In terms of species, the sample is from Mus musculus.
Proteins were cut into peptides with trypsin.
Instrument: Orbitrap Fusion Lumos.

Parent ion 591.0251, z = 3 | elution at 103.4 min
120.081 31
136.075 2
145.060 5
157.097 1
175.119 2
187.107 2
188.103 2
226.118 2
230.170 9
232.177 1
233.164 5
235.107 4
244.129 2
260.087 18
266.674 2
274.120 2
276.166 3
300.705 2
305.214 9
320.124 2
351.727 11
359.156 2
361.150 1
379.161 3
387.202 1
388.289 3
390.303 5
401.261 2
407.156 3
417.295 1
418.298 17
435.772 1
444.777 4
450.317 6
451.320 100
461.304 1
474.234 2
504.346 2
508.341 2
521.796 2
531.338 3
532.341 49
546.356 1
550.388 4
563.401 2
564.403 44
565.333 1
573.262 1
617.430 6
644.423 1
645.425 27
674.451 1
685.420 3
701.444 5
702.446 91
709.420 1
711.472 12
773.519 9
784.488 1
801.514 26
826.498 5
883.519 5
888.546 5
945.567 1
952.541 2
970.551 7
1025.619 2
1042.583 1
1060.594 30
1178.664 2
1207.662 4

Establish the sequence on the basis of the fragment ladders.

At charge 3+, a precursor m/z of 591.0251 gives a neutral mass of 1770.053 Da.

Reading the y ions from the C-terminus, with water plus a proton (19.018) as the start:
y1 451.320: +432.302 = K(+304.21)
y2 564.403: +113.083 = L/I
y3 711.472: +147.069 = F
y4 826.498: +115.026 = D
y5 883.519: +57.021 = G
y6 970.551: +87.032 = S
Last y -> MH+ (whole peptide): 800.51 = an open gap

b series from the N-terminal end, starting value H+ (1.007):
b1 418.298: +417.291 = L/I with the terminal +304.21
b2 532.341: +114.043 = N
b3 645.425: +113.084 = L/I
b4 702.446: +57.021 = G
b5 801.514: +99.068 = V
b6 888.546: +87.032 = S
b7 945.567: +57.021 = G
b8 1060.594: +115.027 = D
b9 1207.662: +147.068 = F
From the last b ion to the whole peptide (MH+ - H2O): 545.39 = maybe K(+304.21) + L/I; order not shown

Calculated mass 1770.054 Da; matched peptide [TMTpro]-LNLGVSGDFIK[TMTpro]. Telling L from I takes more than these masses.

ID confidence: 0.99
Peak identities: 120.08 [F immonium], 145.06 [int(SG)], 157.10 [int(GV)], 187.11 [int(VS)], 226.12 [int(GVS-H2O)], 244.13 [int(GVS)], 260.09 [int(SGD)], 305.21 [tag ion], 320.12 [int(GDF)], 359.16 [int(VSGD)], 390.30 [a1], 407.16 [int(SGDF)], 418.30 [b1], 451.32 [y1], 504.35 [a2], 532.34 [b2], 564.40 [y2], 617.43 [a3], 645.43 [b3], 674.45 [a4], 685.42 [b4-NH3], 702.45 [b4], 711.47 [y3], 773.52 [a5], 784.49 [b5-NH3], 801.51 [b5], 826.50 [y4], 883.52 [y5], 888.55 [b6], 945.57 [b7], 952.54 [y6-H2O], 970.55 [y6], 1042.58 [b8-H2O], 1060.59 [b8], 1207.66 [b9]